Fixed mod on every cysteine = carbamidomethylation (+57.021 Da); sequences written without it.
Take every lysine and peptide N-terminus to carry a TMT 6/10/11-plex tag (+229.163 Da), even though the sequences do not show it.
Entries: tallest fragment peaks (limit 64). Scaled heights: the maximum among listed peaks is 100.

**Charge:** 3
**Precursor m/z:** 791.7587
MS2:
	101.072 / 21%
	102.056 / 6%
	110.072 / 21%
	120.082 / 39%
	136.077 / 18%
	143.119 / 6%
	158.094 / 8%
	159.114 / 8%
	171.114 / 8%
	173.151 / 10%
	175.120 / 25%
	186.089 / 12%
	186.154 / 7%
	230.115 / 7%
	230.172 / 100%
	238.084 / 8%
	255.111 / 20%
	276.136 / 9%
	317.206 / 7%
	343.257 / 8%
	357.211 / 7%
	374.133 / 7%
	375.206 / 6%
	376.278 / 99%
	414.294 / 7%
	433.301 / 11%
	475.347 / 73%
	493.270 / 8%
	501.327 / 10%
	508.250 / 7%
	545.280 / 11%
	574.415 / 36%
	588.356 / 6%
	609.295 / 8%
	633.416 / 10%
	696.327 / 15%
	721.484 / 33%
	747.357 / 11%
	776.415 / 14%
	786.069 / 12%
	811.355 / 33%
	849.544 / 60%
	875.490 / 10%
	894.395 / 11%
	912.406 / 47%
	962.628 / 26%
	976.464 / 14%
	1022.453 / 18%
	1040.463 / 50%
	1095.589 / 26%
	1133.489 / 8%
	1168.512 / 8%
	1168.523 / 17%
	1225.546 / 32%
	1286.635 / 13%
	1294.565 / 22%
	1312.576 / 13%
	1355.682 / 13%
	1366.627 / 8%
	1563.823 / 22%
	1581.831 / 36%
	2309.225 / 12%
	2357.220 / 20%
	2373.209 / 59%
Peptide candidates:
#1 MM(ox)TSDTQQGSVIGAFVVK (0.65)
#2 M(ox)MTSDTQQGSVIGAFVVK (0.35)
The site of the modification is ambiguous.
Organism: Cupriavidus necator; Precursor neutral mass: 2372.254 Da
Peaks accounted for for the first candidate:
m/z 101.072: imm Q
m/z 120.082: imm F
m/z 143.119: internal IG-CO
m/z 158.094: internal QG-CO
m/z 171.114: internal IG
m/z 186.089: internal QG
m/z 230.115: internal TQ
m/z 230.172: whole tag
m/z 276.136: internal GAF
m/z 375.206: internal GAFV
m/z 376.278: y1
m/z 475.347: y2
m/z 508.250: b2
m/z 574.415: y3
m/z 609.295: b3
m/z 696.327: b4
m/z 721.484: y4
m/z 747.357: b5-CH4SO
m/z 811.355: b5
m/z 849.544: y6
m/z 894.395: b6-H2O
m/z 912.406: b6
m/z 962.628: y7
m/z 976.464: b7-CH4SO
m/z 1022.453: b7-H2O
m/z 1040.463: b7
m/z 1168.512: b8
m/z 1225.546: b9
m/z 1294.565: b10-H2O
m/z 1312.576: b10

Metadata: Species: Cupriavidus necator H16. Experimental condition: strain: H16; material: cells. The peptides come from proteins digested with trypsin. Source instrument: Q Exactive. These are deconvoluted peaks, so an ion of higher charge, the precursor included, can appear at its 1+ m/z.